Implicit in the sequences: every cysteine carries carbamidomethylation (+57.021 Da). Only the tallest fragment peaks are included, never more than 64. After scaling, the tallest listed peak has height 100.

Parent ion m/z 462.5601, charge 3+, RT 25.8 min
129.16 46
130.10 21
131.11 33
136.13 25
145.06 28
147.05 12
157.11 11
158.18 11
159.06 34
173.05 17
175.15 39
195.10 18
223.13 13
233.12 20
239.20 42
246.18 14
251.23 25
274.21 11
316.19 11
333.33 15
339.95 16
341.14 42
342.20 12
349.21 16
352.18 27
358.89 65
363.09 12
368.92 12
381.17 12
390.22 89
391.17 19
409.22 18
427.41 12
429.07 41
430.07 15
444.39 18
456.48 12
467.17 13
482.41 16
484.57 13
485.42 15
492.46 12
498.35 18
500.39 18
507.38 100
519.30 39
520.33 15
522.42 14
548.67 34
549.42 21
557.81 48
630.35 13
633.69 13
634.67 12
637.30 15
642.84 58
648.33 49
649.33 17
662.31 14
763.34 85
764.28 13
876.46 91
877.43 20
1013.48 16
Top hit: TGLTHLDEEGSAR [99%]
Chemical formula: C56H92N18O23
Theoretical neutral mass: 1384.6583 Da
Precursor error: +0.1 ppm
Matched intensity: 51%
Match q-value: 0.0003
Observed mass: 1384.658 Da
Fragment matches:
a(2) 131.11
y(1)-H2O 157.11
b(2) 159.06
y(1) 175.15
y(2) 246.18
y(3) 333.33
y(4) 390.22
y(4) 13C 391.17
y(12)+++ 429.07
y(9)++ 507.38
y(5) 519.30
y(5) 13C 520.33
y(10)++ 557.81
y(6)-H2O 630.35
y(12)++ 642.84
y(6) 648.33
y(6) 13C 649.33
y(7) 763.34
y(7) 13C 764.28
y(8) 876.46
y(8) 13C 877.43
y(9) 1013.48

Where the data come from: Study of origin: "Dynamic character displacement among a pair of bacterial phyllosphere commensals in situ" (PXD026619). The study's record names Rhizobium sp. Leaf68 and Sphingomonas sp. Leaf257. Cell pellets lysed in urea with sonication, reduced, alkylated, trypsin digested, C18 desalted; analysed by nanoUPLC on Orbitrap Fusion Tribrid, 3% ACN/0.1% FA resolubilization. Proteolytic enzyme: trypsin. Fragmentation by HCD; spectra measured on Orbitrap Fusion. Fragment masses are of low resolution, good to about 0.5 m/z.